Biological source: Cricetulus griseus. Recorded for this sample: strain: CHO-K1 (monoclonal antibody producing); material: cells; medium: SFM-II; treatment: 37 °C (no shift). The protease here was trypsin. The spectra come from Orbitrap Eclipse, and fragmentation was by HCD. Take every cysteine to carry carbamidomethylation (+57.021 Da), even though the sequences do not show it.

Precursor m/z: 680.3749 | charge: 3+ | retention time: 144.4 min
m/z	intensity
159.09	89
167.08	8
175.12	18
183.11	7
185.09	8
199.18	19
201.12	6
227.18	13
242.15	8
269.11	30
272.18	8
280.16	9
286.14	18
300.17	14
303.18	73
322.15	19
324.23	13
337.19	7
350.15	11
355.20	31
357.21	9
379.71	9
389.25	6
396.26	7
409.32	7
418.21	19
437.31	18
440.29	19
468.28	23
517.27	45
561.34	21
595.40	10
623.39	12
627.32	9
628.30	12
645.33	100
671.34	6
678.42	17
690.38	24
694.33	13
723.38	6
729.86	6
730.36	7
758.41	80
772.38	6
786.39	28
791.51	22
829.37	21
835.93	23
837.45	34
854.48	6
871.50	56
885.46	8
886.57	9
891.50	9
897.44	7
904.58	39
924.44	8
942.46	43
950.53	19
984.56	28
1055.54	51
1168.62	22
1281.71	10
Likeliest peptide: LGDVWEELLLLLQVDQR, 0.99
PTMs: none
Elemental formula: C93H151N23O28
Theoretical neutral mass: 2038.1099 Da
Error: -3.4 ppm
Intensity explained: 54%
Cleavages seen: 11 of 16
Protein: Mixed lineage kinase domain-like (Mlkl, G3I373)
Residues: 104-120
Residues the ladder does not order: L1-D3, V4-E7
Marked peaks:
159.09 → imm W
175.12 → y1
199.18 → internal-LL-CO
227.18 → internal-LL
242.15 → internal-LQ
286.14 → b3
303.18 → y2
379.71 → y6++
418.21 → y3
517.27 → y4
627.32 → y5-H2O
628.30 → y5-NH3
645.33 → y5
758.41 → y6
829.37 → b7
871.50 → y7
924.44 → b8-H2O
942.46 → b8
1055.54 → b9
1168.62 → b10
1281.71 → b11
Likely interfering peptide: VKEDEDDKTVLDLAVVLFETATLR (4+, m/z 680.61): b3 357.21, y3 389.25, y5 561.34, y6 690.38, y7 837.45, y8 950.53